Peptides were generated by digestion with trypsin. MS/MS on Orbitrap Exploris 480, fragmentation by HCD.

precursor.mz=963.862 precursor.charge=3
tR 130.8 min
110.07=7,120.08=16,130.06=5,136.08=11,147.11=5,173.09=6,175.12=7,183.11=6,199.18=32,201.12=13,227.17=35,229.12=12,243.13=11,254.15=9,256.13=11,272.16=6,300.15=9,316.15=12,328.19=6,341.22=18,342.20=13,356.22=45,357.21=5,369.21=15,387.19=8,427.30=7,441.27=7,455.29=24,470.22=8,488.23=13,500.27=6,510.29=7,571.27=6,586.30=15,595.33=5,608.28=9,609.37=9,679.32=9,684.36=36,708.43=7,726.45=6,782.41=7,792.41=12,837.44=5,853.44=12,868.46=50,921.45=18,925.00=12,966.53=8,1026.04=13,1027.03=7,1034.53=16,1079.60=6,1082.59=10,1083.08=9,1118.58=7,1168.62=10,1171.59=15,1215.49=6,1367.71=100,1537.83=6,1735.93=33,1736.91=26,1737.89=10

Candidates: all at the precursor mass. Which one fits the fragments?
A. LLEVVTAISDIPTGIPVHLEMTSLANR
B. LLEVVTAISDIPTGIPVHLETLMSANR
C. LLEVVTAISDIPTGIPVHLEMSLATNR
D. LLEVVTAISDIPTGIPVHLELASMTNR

Option: D; peptide: LLEVVTAISDIPTGIPVHLELASMTNR. Number of matched b and y ions: 19 for A, 19 for B, 19 for C and 21 for D.

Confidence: 99%
Identified fragments:
mz,ion
110.07,imm H
173.09,int TA
175.12,y1
183.11,int VT-18
199.18,a2
201.12,int VT
227.17,b2
229.12,int EV
243.13,int LE
254.15,int VTA-18
256.13,int PTG
272.16,int VTA
316.15,int ISD
328.19,int EVV
342.20,int LEV
356.22,b3
369.21,int IPTG
387.19,int AISD
441.27,int LEVV
455.29,b4
586.30,y10^2
608.28,y5
679.32,y6
684.36,y12^2
708.43,b7-18
726.45,b7
792.41,y7
868.46,y16^2
921.45,y8
925.00,y17^2
1026.04,y19^2
1034.53,y9
1082.59,y20^2
1168.62,y22^2
1171.59,y10
1367.71,y12
1537.83,y14
1735.93,y16